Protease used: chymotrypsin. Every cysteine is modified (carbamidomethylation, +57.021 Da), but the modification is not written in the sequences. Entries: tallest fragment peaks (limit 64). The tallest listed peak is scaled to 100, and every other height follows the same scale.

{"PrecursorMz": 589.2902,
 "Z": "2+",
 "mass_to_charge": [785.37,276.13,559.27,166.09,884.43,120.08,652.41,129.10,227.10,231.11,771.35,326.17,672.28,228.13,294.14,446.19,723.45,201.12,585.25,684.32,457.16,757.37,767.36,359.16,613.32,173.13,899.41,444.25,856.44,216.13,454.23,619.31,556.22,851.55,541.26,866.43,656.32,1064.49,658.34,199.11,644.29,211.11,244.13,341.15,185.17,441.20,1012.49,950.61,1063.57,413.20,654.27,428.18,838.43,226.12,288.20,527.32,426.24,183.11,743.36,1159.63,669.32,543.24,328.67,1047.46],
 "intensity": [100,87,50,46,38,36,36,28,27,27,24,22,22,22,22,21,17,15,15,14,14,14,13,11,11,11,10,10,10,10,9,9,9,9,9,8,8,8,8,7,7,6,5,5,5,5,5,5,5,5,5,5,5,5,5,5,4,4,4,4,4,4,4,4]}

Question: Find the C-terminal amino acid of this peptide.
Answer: Residue: phenylalanine (F).

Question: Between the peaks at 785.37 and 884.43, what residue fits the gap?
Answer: The spacing of 99.06 matches valine (V), whose residue mass is 99.07.

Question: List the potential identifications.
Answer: ISKDDPEVQF
Estimated probability: 99%

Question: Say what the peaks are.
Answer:
- immonium F, 120.08
- y1, 166.09
- a2, 173.13
- b2-H2O, 183.11
- int. PE-CO, 199.11
- b2, 201.12
- int. SK, 216.13
- int. PE, 227.10
- int. VQ, 228.13
- int. KD, 244.13
- y2-H2O, 276.13
- y2, 294.14
- int. PEV, 326.17
- b6^2+, 328.67
- int. KDD, 359.16
- b4-H2O, 426.24
- int. DPEV, 441.20
- b4, 444.25
- int. SKDD, 446.19
- int. PEVQ, 454.23
- int. DDPE, 457.16
- b5-H2O, 541.26
- b5, 559.27
- y5, 619.31
- b6, 656.32
- a7, 757.37
- b7-H2O, 767.36
- b7, 785.37
- a8, 856.44
- b8-H2O, 866.43
- b8, 884.43
- b9, 1012.49
- y9-NH3, 1047.46
- y9, 1064.49

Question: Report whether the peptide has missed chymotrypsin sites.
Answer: Missed cleavages: none.

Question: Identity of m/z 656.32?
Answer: The peak at m/z 656.32 is b6: the first 6 residues (ISKDDP), charge 1+.